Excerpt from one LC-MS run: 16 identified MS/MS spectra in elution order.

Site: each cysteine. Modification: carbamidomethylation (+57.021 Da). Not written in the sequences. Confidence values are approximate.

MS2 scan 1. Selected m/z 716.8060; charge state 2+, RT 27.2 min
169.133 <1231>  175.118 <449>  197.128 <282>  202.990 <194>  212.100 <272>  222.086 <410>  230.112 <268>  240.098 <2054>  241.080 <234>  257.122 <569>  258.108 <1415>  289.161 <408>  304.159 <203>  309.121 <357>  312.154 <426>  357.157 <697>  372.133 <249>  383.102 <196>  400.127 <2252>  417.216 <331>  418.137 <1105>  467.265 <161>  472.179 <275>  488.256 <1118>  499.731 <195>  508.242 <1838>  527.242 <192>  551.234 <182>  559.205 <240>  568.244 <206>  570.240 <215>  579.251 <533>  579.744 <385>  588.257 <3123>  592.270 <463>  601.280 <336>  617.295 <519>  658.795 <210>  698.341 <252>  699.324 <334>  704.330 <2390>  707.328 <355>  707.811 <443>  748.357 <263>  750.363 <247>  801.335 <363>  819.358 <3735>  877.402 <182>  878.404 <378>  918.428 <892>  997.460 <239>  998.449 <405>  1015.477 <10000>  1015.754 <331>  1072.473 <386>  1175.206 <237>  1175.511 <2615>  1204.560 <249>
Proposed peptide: EQCPVDSEAQNR, very high, 99%
Bonds covered: 10 of 11
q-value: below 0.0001
Explained peaks: 169.133 internal-PV-CO | 175.118 y1 | 197.128 internal-PV | 230.112 a2 | 240.098 b2-H2O | 241.080 b2-NH3 | 258.108 b2 | 289.161 y2 | 312.154 internal-PVD | 357.157 internal-CPV | 400.127 b3-H2O | 417.216 y3 | 418.137 b3 | 488.256 y4 | 499.731 y9-NH3++ | 508.242 y9++ | 579.251 y10-H2O++ | 579.744 y10-NH3++ | 588.257 y10++ | 617.295 y5 | 704.330 y6 | 707.811 prec-H2O++ | 801.335 y7-H2O | 819.358 y7 | 918.428 y8 | 997.460 y9-H2O | 998.449 y9-NH3 | 1015.477 y9 | 1175.511 y10

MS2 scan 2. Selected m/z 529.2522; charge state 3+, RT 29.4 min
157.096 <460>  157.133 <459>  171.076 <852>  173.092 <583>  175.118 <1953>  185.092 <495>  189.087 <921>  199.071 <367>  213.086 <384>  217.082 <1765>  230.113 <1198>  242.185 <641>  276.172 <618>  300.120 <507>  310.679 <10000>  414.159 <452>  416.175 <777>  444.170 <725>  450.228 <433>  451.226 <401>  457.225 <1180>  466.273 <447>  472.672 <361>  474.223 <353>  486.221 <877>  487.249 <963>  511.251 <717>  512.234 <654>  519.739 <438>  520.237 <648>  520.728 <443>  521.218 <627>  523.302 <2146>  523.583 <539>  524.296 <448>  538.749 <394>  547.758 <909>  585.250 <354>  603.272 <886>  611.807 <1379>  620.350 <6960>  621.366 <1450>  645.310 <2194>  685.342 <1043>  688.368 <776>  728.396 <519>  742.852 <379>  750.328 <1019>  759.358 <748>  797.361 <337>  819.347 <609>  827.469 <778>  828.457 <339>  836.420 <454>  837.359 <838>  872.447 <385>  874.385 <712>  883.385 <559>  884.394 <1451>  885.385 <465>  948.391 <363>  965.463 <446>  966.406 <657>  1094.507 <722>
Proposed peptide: TDFKEESEPGYKR, very high, 99%
Bonds covered: 11 of 12
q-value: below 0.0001
Explained peaks: 175.118 y1 | 189.087 a2 | 199.071 b2-H2O | 217.082 b2 | 276.172 internal-FK | 310.679 y5++ | 457.225 y11+++ | 466.273 y3 | 520.237 internal-DFKE | 523.302 y4 | 523.583 prec-NH3+++ | 538.749 y9-H2O++ | 547.758 y9++ | 603.272 b5-H2O | 611.807 y10++ | 620.350 y5 | 685.342 y11++ | 742.852 y12++ | 750.328 b6 | 819.347 b7-H2O | 836.420 y7 | 837.359 b7 | 948.391 b8-H2O | 965.463 y8 | 966.406 b8 | 1094.507 y9

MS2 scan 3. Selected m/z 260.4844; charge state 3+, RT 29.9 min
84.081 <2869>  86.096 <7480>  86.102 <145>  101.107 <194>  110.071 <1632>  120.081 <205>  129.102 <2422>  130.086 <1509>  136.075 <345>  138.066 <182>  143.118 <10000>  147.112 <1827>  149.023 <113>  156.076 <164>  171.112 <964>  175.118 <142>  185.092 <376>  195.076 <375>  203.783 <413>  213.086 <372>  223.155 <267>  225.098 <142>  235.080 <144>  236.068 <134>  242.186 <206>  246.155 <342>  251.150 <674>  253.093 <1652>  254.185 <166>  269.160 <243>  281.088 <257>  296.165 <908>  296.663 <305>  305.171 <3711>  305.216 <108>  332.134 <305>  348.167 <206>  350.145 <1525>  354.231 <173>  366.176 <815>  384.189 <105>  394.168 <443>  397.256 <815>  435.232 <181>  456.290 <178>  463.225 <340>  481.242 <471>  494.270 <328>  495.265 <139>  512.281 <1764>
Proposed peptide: GLPDHLK, high, 95%
Bonds covered: 4 of 6
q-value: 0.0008
Explained peaks: 84.081 imm K-NH3 | 86.096 imm L/I | 101.107 imm K | 110.071 imm H | 129.102 y1-H2O | 130.086 y1-NH3 | 143.118 a2 | 147.112 y1 | 171.112 b2 | 185.092 internal-PD-CO | 203.783 y5+++ | 213.086 internal-PD | 223.155 internal-HL-CO | 225.098 internal-DH-CO | 242.186 y2-H2O | 251.150 internal-HL | 253.093 internal-DH | 296.165 y5-H2O++ | 305.171 y5++ | 350.145 internal-PDH | 366.176 internal-DHL | 397.256 y3 | 494.270 y4-H2O | 512.281 y4

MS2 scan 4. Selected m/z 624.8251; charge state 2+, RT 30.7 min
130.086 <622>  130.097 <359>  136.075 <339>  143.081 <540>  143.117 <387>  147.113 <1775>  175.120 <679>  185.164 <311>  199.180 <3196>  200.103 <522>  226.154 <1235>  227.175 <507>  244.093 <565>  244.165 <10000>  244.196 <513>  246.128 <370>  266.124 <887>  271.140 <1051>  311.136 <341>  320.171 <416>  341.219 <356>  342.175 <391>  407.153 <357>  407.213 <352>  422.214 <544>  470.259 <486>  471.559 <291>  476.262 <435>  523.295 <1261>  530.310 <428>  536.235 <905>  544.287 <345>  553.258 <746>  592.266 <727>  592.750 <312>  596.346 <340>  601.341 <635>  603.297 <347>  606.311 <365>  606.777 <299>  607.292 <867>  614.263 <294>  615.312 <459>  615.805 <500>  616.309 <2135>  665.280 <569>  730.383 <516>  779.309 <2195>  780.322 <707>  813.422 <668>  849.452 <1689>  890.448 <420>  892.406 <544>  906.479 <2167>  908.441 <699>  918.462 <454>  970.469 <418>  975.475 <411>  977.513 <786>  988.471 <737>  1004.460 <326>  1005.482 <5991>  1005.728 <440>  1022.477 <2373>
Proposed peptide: LINEYKEDPK, very high, 99%
Bonds covered: 6 of 9
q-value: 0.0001
Protein: Proteasome adapter and scaffold protein ECM29 (Ecpas, A0A9J7JAL6)
Position in protein: 405-414
Explained peaks: 130.086 y1-NH3 | 136.075 imm Y | 147.113 y1 | 199.180 a2 | 226.154 y2-H2O | 227.175 b2 | 244.093 internal-NE | 244.165 y2 | 341.219 b3 | 407.153 internal-NEY | 470.259 b4 | 536.235 internal-YKED | 615.312 b5-H2O | 616.309 prec-NH3++ | 890.448 b7 | 908.441 y7 | 988.471 b8-NH3 | 1004.460 y8-H2O | 1005.482 b8 | 1022.477 y8

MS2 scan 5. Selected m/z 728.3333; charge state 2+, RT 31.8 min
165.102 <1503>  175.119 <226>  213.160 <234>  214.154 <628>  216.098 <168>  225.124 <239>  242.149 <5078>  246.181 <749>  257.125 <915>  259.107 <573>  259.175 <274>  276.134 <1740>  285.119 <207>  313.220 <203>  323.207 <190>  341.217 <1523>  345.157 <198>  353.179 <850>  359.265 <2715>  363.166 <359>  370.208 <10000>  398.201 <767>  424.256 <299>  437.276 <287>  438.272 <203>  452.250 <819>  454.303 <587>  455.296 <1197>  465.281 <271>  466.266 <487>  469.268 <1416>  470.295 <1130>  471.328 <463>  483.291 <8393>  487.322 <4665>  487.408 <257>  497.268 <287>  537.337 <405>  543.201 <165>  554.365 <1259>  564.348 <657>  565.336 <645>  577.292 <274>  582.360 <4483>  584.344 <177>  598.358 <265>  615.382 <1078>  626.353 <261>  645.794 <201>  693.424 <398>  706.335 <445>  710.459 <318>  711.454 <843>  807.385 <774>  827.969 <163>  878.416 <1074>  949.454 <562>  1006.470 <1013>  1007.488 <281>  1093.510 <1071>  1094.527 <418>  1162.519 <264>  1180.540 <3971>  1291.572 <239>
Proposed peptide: FQSSGAATETTEAR, very high, 99%
Bonds covered: 9 of 13
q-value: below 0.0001
Explained peaks: 175.119 y1 | 259.107 b2-NH3 | 276.134 b2 | 345.157 b3-H2O | 363.166 b3 | 577.292 y5 | 645.794 y13-H2O++ | 706.335 y6 | 807.385 y7 | 878.416 y8 | 949.454 y9 | 1006.470 y10 | 1093.510 y11 | 1162.519 y12-H2O | 1180.540 y12 | 1291.572 y13-NH3

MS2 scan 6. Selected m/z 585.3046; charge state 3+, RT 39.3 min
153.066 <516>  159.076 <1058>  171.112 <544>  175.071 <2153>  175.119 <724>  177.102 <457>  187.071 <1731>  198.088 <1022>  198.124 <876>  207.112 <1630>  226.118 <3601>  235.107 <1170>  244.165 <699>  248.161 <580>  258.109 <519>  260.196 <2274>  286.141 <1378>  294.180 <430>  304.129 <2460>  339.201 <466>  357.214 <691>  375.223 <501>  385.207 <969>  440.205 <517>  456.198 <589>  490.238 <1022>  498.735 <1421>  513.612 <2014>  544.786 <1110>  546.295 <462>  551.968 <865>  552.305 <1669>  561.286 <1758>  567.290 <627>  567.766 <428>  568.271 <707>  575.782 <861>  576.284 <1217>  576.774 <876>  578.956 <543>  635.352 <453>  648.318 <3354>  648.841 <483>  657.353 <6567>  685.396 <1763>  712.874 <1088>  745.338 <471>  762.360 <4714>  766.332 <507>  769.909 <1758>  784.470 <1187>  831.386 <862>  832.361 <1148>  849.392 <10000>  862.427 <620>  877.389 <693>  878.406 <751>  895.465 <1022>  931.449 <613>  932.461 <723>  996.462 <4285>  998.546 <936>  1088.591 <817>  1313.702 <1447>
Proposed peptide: GSAPQPQLLNNKEETK, high, 90%
Bonds covered: 5 of 15
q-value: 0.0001
Explained peaks: 198.088 b3-H2O | 248.161 y2 | 513.612 y13+++ | 648.841 y11-NH3++ | 657.353 y11++ | 712.874 y12-NH3++ | 769.909 y13++ | 862.427 y7 | 1088.591 y9 | 1313.702 y11
Likely interfering peptide: SSFSNSADDIK, 2+, precursor 585.77. Ions: 175.071 b2 | 260.196 y2 | 375.223 y3 | 561.286 y5 | 648.318 y6 | 762.360 y7 | 849.392 y8 | 996.462 y9

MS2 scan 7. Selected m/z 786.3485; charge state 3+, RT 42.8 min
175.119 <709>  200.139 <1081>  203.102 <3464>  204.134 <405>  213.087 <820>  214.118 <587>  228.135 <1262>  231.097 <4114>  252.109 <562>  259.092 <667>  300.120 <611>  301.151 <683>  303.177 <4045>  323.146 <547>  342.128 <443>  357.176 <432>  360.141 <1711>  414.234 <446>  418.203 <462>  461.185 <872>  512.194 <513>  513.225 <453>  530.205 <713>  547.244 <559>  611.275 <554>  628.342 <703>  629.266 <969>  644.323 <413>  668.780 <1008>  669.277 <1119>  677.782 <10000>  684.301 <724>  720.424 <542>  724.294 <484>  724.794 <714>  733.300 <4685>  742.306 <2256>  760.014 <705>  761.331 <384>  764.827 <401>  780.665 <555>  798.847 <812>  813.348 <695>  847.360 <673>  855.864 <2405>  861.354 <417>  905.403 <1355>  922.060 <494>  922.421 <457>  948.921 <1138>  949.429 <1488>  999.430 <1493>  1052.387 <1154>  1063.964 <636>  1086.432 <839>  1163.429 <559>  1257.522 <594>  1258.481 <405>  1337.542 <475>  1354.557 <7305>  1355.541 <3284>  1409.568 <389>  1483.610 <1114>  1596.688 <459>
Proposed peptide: TEETSVNIEPGNSGEEHEDQR, high, 90%
Bonds covered: 16 of 20
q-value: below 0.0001
Explained peaks: 175.119 y1 | 200.139 internal-NI-CO | 203.102 a2 | 213.087 b2-H2O | 214.118 internal-VN | 228.135 internal-NI | 231.097 b2 | 259.092 internal-EE | 301.151 internal-SVN | 303.177 y2 | 342.128 b3-H2O | 357.176 internal-NIE | 360.141 b3 | 414.234 internal-SVNI | 418.203 y3 | 461.185 b4 | 530.205 b5-H2O | 547.244 y4 | 629.266 y11++ | 668.780 y12-H2O++ | 669.277 y12-NH3++ | 677.782 y12++ | 684.301 y5 | 733.300 y13-H2O++ | 742.306 y13++ | 761.331 b7 | 780.665 prec-NH3+++ | 798.847 y14++ | 813.348 y6 | 847.360 y15-NH3++ | 855.864 y15++ | 905.403 y16++ | 948.921 y17++ | 949.429 y17++ iso1 | 1063.964 y19++ | 1086.432 y9 | 1257.522 y11 | 1337.542 y12-NH3 | 1354.557 y12 | 1483.610 y13 | 1596.688 y14

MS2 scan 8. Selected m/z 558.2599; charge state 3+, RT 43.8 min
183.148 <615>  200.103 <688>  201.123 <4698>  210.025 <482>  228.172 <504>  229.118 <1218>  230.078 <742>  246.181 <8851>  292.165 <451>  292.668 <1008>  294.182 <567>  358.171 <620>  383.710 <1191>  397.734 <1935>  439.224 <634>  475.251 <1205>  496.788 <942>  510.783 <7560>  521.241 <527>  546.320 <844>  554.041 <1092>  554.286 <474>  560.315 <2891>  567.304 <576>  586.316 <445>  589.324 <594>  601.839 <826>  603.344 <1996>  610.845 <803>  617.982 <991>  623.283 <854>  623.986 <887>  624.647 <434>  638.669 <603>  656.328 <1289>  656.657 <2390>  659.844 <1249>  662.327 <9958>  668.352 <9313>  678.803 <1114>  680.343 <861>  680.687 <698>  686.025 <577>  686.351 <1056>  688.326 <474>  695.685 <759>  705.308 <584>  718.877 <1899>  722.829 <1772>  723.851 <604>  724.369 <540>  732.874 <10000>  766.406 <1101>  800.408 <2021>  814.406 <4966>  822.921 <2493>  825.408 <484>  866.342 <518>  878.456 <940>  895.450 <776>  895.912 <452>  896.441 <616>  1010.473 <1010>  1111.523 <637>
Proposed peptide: DLAQYDAAHHQEFK, high, 90%
Bonds covered: 5 of 13
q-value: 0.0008
Protein: Nucleobindin-1 (Nucb1, A0A061I451)
Position in protein: 189-202
Explained peaks: 201.123 a2 | 229.118 b2 | 294.182 y2 | 623.283 y10++ | 678.803 y11-NH3++ | 722.829 y12++ | 825.408 y6 | 896.441 y7
Likely interfering peptide: RSPSRPLPEVTDEYKNDVK, 4+, precursor 558.29. Ions: 246.181 y2 | 475.251 y4 | 603.344 y5 | 766.406 y6 | 895.450 y7 | 1111.523 y9

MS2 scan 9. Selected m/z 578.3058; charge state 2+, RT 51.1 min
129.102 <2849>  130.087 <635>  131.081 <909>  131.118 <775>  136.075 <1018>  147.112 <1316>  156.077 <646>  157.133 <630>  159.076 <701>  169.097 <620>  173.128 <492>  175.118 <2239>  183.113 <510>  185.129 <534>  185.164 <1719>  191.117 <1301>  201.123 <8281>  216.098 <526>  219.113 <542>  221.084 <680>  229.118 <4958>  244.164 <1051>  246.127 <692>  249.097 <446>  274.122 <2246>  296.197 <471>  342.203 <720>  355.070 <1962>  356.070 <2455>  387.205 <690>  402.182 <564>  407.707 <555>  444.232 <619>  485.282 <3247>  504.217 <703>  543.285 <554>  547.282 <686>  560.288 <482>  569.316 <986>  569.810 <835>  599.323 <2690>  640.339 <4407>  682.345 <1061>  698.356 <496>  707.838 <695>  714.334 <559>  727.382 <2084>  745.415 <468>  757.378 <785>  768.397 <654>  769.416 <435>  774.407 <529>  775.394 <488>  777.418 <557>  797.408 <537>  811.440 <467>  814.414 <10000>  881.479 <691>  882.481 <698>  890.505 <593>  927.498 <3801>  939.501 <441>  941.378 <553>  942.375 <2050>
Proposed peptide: DIISQNPNVR, very high, 99%
Bonds covered: 6 of 9
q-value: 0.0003
Protein: Katanin p60 ATPase-containing subunit A1 (KATNA1, A0A061IFF3)
Position in protein: 217-226
Explained peaks: 175.118 y1 | 201.123 a2 | 216.098 internal-SQ | 229.118 b2 | 342.203 b3 | 407.707 y7++ | 485.282 y4 | 599.323 y5 | 727.382 y6 | 814.414 y7 | 927.498 y8
Likely interfering peptide: ICLQPPPSSR, 2+, precursor 577.80. Ions: 274.122 b2 | 387.205 b3 | 543.285 y5 | 640.339 y6 | 768.397 y7 | 881.479 y8

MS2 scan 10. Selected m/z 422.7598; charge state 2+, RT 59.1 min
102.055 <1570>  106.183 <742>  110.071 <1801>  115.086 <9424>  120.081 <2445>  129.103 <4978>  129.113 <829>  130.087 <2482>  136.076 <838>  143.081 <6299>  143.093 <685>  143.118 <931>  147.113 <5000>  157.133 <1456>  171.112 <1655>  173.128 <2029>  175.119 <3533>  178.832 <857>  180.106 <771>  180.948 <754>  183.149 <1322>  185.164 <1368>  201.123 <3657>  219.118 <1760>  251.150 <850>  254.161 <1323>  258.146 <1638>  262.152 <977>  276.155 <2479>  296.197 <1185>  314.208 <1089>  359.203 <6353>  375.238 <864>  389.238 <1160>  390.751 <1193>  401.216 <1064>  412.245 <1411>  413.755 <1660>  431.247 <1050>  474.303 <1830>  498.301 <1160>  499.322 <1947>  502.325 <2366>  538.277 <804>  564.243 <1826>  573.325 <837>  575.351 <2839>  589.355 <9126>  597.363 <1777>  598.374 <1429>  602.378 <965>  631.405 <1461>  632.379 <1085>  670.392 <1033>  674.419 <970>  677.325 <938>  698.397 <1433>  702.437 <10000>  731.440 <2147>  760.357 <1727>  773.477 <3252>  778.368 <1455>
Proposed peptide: AALSLIEK, very high, 98%
Bonds covered: 7 of 7
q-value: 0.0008
Explained peaks: 102.055 imm E | 115.086 a2 | 129.103 y1-H2O | 130.087 y1-NH3 | 143.081 b2 | 147.113 y1 | 173.128 internal-LS-CO | 201.123 internal-LS | 258.146 y2-H2O | 276.155 y2 | 296.197 internal-LSL-H2O | 314.208 internal-LSL | 389.238 y3 | 413.755 prec-H2O++ | 502.325 y4 | 589.355 y5 | 702.437 y6 | 773.477 y7

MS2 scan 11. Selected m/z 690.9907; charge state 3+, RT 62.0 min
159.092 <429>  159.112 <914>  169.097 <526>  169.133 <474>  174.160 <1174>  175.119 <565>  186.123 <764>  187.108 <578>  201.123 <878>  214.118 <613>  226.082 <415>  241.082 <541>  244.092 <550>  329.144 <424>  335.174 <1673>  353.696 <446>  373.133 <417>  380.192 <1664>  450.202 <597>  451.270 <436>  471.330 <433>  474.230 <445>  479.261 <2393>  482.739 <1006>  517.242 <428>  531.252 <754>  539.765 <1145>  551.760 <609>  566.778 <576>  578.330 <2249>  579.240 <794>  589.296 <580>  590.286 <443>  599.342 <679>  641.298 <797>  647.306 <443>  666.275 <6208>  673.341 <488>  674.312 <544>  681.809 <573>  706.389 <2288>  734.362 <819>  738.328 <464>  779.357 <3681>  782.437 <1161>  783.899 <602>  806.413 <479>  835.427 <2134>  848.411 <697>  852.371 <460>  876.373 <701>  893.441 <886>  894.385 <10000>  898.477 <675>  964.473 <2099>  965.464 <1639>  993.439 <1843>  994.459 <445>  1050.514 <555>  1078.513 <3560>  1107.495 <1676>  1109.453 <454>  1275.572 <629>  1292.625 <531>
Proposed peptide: LEHVVQEENVDISEDGMK, very high, 99%
Bonds covered: 13 of 17
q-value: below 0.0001
Explained peaks: 186.123 internal-NV-CO | 201.123 internal-IS | 214.118 internal-NV | 226.082 internal-EN-H2O | 244.092 internal-EN | 329.144 internal-NVD | 335.174 y3 | 353.696 b6++ | 373.133 internal-EEN | 380.192 b3 | 450.202 y4 | 474.230 b8-NH3++ | 479.261 b4 | 482.739 b8++ | 531.252 b9-NH3++ | 539.765 b9++ | 578.330 b5 | 579.240 y5 | 589.296 b10++ | 666.275 y6 | 706.389 b6 | 738.328 y13-H2O++ | 779.357 y7 | 835.427 b7 | 876.373 y8-H2O | 894.385 y8 | 964.473 b8 | 1050.514 a9 | 1078.513 b9 | 1107.495 y10 | 1275.572 b11-NH3 | 1292.625 b11

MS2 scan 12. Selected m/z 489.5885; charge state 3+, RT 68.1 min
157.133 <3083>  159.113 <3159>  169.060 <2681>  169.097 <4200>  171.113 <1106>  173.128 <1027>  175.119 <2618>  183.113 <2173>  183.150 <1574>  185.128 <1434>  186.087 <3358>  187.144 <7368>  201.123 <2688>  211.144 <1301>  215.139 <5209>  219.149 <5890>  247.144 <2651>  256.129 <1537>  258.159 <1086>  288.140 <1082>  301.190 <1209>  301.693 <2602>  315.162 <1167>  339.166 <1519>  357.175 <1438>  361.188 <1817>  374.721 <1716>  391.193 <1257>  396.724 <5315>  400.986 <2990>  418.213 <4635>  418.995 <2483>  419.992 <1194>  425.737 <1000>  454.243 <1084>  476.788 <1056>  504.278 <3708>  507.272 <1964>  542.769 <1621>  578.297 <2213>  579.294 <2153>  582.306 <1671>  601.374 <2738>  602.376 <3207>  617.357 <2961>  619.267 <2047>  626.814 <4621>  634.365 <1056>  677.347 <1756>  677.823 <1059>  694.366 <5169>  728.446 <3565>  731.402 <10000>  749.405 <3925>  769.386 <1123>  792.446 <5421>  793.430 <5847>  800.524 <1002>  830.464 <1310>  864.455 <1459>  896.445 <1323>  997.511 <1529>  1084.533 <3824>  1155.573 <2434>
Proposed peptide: ITPASTFDMDKLK, very high, 99%
Bonds covered: 7 of 12
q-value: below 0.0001
Explained peaks: 187.144 a2 | 215.139 b2 | 418.213 y11+++ | 542.769 y9++ | 578.297 y10++ | 626.814 y11++ | 634.365 y5 | 677.347 y12++ | 896.445 y7 | 997.511 y8 | 1084.533 y9 | 1155.573 y10

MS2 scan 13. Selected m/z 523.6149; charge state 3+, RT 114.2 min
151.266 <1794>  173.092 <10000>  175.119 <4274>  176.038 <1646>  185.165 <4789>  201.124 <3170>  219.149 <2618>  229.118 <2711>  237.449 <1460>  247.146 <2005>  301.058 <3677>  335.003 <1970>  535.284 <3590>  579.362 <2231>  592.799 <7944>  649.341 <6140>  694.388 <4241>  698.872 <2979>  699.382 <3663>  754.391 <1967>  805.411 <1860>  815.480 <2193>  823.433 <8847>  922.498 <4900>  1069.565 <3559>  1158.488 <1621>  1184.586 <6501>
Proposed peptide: TAVLDFVEDYLKR, very high, 99%
Bonds covered: 9 of 12
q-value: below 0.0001
Protein: Syntaxin-18 (Stx18, A0A9J7KDZ5)
Position in protein: 194-206
Explained peaks: 173.092 b2 | 175.119 y1 | 201.124 internal-LD-CO | 219.149 internal-FV-CO | 229.118 internal-LD | 247.146 internal-FV | 535.284 y8++ | 579.362 y4 | 592.799 y9++ | 649.341 y10++ | 694.388 y5 | 698.872 y11++ | 805.411 y6-H2O | 823.433 y6 | 922.498 y7 | 1069.565 y8 | 1184.586 y9

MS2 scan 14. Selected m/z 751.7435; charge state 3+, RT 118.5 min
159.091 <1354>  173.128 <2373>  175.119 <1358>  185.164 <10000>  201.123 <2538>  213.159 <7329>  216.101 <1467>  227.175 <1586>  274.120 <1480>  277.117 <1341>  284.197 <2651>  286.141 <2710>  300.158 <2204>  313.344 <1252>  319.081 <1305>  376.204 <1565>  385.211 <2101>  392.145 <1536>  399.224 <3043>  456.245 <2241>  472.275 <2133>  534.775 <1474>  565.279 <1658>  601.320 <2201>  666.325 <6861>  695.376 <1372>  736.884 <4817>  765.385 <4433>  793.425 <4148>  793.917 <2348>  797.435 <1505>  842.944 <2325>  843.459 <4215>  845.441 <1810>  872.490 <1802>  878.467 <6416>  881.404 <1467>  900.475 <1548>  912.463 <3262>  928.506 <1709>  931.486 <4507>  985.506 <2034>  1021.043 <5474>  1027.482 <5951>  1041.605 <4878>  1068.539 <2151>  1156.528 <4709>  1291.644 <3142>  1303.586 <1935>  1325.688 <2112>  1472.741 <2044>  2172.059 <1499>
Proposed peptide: VLADVAVIFSGLHPTNFPVEK, very high, 99%
Bonds covered: 11 of 20
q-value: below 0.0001
Explained peaks: 185.164 a2 | 213.159 b2 | 284.197 b3 | 286.141 internal-ADV | 399.224 b4 | 472.275 y4 | 534.775 y9++ | 736.884 y13++ | 793.425 y14++ | 842.944 y15++ | 878.467 y16++ | 931.486 y8 | 985.506 y18++ | 1021.043 y19++ | 1068.539 y9 | 1325.688 y12 | 1472.741 y13
Likely interfering peptide: LSFEDFVTMTASR, 2+, precursor 752.36. Ions: 175.119 y1 | 201.123 b2 | 565.279 y5 | 666.325 y6 | 912.463 y8 | 1027.482 y9 | 1156.528 y10

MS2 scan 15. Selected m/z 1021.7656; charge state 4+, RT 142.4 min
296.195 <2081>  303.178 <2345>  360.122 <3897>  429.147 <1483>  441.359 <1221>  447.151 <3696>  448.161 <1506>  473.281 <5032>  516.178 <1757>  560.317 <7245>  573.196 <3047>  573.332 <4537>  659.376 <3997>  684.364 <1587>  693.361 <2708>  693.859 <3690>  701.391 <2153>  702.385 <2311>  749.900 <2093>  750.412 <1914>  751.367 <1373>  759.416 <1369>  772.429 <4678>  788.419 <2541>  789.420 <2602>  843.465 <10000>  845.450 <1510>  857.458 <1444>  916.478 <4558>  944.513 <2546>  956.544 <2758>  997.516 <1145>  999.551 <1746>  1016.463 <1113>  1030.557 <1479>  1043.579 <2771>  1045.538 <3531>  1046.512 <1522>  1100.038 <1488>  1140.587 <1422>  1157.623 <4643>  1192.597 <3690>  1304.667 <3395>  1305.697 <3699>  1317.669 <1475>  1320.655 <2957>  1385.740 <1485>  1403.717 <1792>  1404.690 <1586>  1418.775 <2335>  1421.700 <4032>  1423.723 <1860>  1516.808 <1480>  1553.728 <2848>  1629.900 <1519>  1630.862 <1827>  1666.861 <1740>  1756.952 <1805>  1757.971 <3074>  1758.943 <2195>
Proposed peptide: ISLISDKLESTESILQEATASMALMTQFEQEVSGLQR, high, 90%
Bonds covered: 14 of 36
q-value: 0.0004
Protein: IKBKB interacting protein (Ikbip, G3I2N0)
Position in protein: 90-126
Explained peaks: 296.195 b3-H2O | 303.178 y2 | 473.281 y4 | 560.317 y5 | 659.376 y6 | 693.361 b13-H2O++ | 693.859 b13-NH3++ | 749.900 b14-H2O++ | 788.419 y7 | 789.420 y7 iso1 | 916.478 y8 | 1045.538 y9 | 1192.597 y10 | 1320.655 y11 | 1385.740 b13-H2O | 1403.717 b13 | 1404.690 y12-NH3 | 1421.700 y12 | 1516.808 b14 | 1629.900 b15 | 1757.971 b16

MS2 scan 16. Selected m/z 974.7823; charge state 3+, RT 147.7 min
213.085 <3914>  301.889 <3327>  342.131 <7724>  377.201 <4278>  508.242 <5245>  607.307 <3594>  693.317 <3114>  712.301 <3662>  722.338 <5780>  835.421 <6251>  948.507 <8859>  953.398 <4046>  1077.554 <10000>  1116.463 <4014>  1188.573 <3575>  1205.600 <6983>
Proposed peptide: VLYMDAMEYFPDELQEILDVMTEK, high, 90%
Bonds covered: 11 of 23
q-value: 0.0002
Explained peaks: 213.085 internal-PD | 342.131 internal-PDE | 377.201 y3 | 508.242 y4 | 607.307 y5 | 693.317 b6 | 722.338 y6 | 835.421 y7 | 948.507 y8 | 953.398 b8 | 1077.554 y9 | 1116.463 b9 | 1188.573 y10-NH3 | 1205.600 y10

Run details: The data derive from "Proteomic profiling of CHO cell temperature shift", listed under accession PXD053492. Sample species: Cricetulus griseus. Sample conditions: strain: CHO-K1 (monoclonal antibody producing); material: cells; medium: SFM-II; treatment: temperature shift to 31 °C. Cleavage enzyme: trypsin. The fragmentation method was HCD, and the measurements were made on Orbitrap Eclipse.